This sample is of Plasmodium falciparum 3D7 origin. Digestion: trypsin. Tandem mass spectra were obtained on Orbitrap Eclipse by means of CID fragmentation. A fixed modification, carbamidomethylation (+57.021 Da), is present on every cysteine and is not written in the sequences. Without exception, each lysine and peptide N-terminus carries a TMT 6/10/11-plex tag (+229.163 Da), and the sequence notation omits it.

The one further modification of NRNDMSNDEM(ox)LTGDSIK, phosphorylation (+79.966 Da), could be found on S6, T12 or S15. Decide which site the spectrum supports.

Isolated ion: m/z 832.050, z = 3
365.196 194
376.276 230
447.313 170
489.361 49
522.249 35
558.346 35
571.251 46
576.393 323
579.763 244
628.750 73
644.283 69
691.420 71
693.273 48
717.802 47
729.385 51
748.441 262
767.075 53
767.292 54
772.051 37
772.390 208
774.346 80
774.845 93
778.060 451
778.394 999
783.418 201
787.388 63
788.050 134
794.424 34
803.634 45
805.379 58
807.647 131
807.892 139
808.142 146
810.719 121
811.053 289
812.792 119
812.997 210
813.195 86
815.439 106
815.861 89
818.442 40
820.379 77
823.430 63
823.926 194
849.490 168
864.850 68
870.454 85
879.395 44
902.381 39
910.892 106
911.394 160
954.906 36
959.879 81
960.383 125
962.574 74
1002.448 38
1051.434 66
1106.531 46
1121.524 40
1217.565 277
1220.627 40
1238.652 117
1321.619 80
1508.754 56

The signal assigned to y6 at 849.490, y7 at 962.574 and y9 at 1238.652 is compatible with S6 and not with T12. S6, not S15, is consistent with y3 at 576.393, y5 at 748.441 and y6 at 849.490. The modification is assigned to S6: NRNDMS(ph)NDEM(ox)LTGDSIK.

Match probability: 99%
Ion assignments: b4++ 365.20 | y1 376.28 | y2 489.36 | b7-H3PO4++ 522.25 | y3 576.39 | b8-H3PO4++ 579.76 | b8++ 628.75 | b9-H3PO4++ 644.28 | y4 691.42 | b9++ 693.27 | b10-H3PO4++ 717.80 | b4 729.39 | y5 748.44 | b11-H3PO4++ 774.35 | b11-H3PO4++ M+1 774.85 | p-CH4SO+++ 810.72 | p-CH4SO+++ M+1 811.05 | y6 849.49 | b12-H2O++ 864.85 | b14-H3PO4++ 910.89 | b14-H3PO4++ M+1 911.39 | b14++ 959.88 | b14++ M+1 960.38 | y7 962.57 | b16-NH3++ 1051.43 | y9 1238.65